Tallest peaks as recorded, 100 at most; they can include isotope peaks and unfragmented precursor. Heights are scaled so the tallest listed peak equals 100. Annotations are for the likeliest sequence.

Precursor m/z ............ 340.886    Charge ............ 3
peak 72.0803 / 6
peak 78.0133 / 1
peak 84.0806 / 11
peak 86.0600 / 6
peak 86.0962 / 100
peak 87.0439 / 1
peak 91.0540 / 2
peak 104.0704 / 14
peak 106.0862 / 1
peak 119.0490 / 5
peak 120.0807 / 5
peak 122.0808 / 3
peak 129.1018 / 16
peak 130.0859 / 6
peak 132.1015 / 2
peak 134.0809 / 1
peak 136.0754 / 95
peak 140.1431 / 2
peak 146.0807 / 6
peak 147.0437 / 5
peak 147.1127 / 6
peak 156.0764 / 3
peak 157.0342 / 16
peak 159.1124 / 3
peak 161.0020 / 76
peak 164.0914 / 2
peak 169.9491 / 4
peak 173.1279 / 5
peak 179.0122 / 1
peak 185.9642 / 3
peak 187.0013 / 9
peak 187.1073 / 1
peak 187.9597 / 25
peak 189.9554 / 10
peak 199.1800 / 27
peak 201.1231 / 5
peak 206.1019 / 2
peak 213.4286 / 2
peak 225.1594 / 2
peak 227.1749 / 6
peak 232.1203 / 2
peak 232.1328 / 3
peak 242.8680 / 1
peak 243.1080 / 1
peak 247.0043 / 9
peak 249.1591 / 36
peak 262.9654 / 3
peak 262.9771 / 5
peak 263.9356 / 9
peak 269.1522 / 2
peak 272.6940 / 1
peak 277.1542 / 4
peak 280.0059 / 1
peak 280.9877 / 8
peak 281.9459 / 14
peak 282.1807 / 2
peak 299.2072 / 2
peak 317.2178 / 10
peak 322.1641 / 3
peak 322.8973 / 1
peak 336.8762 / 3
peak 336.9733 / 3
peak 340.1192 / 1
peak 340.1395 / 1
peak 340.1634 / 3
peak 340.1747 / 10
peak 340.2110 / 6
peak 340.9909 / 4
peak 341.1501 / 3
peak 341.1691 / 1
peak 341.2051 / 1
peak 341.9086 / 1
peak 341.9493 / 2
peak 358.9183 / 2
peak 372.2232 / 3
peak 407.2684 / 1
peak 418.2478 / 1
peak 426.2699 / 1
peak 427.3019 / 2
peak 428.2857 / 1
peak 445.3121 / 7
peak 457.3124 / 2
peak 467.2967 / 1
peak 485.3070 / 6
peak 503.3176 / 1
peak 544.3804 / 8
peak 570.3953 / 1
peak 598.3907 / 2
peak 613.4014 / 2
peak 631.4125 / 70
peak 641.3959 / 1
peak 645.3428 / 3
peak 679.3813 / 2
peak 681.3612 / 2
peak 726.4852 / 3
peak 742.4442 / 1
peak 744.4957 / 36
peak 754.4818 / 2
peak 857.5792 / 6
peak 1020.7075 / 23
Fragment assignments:
ion	m/z
y1 +K	147.1127
y3 +GI	317.2178
y3++	159.1124
y4 +K	445.3121
y5 +V	544.3804
y5++	272.6940
y6 +S	631.4125
y7 +I	744.4957
y8 +I	857.5792
b2 +YI	277.1542
y1-H2O	129.1018
y1-NH3	130.0859
y3-H2O	299.2072
y4-H2O	427.3019
y4-NH3	428.2857
y6-H2O	613.4014
y7-H2O	726.4852
b3-H2O	372.2232
a2	249.1591
internal-IS-CO	173.1279
internal-SV	187.1073
internal-II-CO	199.1800
internal-IS	201.1231
internal-II	227.1749
imm. V	72.0803
imm. K-NH3	84.0806
imm. L/I	86.0962
imm. Y	136.0754
Sequence: YIISVKGIK (high, 99%)
Mods: none; Elemental formula: C49H85N11O12; Calculated mass: 1019.6379 Da; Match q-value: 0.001; From protein: Large ribosomal subunit protein uL14 (RPL23, P62829); Species: Homo sapiens; Order not fixed by the main ion series: G7-I8

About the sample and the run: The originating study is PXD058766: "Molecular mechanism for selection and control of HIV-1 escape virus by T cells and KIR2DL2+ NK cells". Organisms in this study: Homo sapiens and Human immunodeficiency virus 1. Sample details: strain: CD4.221-C*12:02; material: B lymphoblastoid cells; treatment: HIV-1 NL4-3 infection; genotype: virus wild type; time: 3 days post infection; extract: HLA class I peptides (W6/32 immunoprecipitation); fraction: odd fraction pool. There was no protease digestion in this experiment. Spectra were acquired on Q Exactive HF.